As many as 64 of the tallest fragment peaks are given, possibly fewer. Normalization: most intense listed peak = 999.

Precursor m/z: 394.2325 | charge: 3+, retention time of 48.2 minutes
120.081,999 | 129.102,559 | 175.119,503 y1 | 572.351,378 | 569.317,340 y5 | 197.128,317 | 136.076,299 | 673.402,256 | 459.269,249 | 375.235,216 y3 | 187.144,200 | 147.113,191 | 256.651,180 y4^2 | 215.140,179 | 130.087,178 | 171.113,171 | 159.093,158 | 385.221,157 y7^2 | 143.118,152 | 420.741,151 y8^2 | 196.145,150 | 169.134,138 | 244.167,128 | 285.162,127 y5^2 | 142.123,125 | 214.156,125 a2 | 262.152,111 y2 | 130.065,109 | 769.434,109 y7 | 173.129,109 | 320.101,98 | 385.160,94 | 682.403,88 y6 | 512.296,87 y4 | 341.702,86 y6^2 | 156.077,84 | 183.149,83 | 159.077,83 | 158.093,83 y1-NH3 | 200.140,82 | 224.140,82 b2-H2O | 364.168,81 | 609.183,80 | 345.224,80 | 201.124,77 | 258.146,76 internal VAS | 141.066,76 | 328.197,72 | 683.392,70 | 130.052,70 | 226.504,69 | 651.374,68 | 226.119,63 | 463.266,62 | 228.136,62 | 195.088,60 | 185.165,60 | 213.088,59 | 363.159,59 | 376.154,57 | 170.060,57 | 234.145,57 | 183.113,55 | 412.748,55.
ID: QLVASLGHLSR (confidence 99%)
Mods: none | Elemental formula: C51H89N17O15 | Calculated monoisotopic mass: 1179.6724 Da | Precursor mass error: +2.8 ppm | Backbone bonds with an ion: 8 of 10 | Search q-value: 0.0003

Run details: Sample species: Sporothrix sp. Protein digestion was performed with trypsin. Measured on Orbitrap Exploris 480 (HCD).